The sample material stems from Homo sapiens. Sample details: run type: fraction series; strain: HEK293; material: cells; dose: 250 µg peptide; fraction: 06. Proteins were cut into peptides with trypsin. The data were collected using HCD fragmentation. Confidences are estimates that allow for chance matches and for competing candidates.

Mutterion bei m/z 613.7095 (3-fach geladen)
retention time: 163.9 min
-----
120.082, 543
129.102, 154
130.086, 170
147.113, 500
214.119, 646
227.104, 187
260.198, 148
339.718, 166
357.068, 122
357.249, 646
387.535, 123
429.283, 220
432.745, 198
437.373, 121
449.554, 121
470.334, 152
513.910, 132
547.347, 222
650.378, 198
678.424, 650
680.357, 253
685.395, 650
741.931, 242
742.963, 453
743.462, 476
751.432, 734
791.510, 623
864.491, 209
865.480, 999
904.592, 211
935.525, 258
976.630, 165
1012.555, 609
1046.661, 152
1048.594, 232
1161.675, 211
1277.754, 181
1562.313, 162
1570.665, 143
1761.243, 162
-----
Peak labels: {"147.113": "y1", "260.198": "y2", "357.249": "y3", "470.334": "y4", "678.424": "y6", "339.718": "y6++", "791.510": "y7", "904.592": "y8", "1046.661": "y10", "742.963": "y14++", "680.357": "b6", "864.491": "b8", "432.745": "b8++", "935.525": "b9", "1048.594": "b10", "1161.675": "b11", "685.395": "b13++", "741.931": "b14++", "129.102": "y1-H2O", "130.086": "y1-NH3", "227.104": "PE internal", "743.462": "y14++ 13C"}
Assignment: KPEPQ(deam)VLAALLHALPLK (very high)
Modified residues: deamidation on Q5; Molecular formula: C87H147N21O22; Monoisotopic mass: 1838.1030 Da; Matched intensity: 55%; Cleavages seen: 11 of 16; Organism: Homo sapiens; Measured neutral mass: 1838.107 Da